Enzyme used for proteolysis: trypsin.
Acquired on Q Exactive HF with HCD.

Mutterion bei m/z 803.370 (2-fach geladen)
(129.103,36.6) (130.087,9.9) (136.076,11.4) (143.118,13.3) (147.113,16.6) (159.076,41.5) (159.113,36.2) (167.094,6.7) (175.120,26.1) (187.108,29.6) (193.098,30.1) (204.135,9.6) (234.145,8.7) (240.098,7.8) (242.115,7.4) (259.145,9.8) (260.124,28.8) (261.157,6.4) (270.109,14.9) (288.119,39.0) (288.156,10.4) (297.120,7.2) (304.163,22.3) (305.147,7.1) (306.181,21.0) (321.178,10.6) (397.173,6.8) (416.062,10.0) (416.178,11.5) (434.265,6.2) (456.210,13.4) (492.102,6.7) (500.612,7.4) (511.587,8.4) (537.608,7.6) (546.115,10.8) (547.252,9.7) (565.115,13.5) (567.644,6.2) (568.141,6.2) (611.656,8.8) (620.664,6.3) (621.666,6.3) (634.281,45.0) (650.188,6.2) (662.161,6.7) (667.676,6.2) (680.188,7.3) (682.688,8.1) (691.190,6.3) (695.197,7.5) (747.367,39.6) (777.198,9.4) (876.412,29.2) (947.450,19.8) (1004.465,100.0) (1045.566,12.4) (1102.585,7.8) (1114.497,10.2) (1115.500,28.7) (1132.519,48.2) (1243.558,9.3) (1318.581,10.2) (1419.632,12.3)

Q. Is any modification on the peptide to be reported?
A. Yes, as follows: carbamidomethylation on E4.

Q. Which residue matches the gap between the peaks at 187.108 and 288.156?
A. The peaks are 101.048 apart, matching threonine (T) with residue mass 101.048.

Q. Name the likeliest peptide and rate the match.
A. SVTE(cam)QGAELSNEER, highly likely, 90%

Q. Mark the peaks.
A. [(175.120, "y1"), (304.163, "y2"), (547.252, "y4"), (634.281, "y5"), (747.367, "y6"), (876.412, "y7"), (947.450, "y8"), (1004.465, "y9"), (1132.519, "y10"), (1318.581, "y11"), (1419.632, "y12"), (187.108, "b2"), (288.156, "b3"), (416.178, "y3-NH3"), (1114.497, "y10-H2O"), (1115.500, "y10-NH3"), (456.210, "b4-H2O"), (159.113, "a2"), (260.124, "int TE(cam)-CO"), (270.109, "int TE(cam)-H2O"), (288.119, "int TE(cam)")]

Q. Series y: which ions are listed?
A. y1, y2, y4, y5, y6, y7, y8, y9, y10, y11 and y12.

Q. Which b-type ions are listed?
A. b2 and b3.

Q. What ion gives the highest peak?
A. Assignment for m/z 1004.465: y9, i.e. the last 9 residues (GAELSNEER), charge 1+.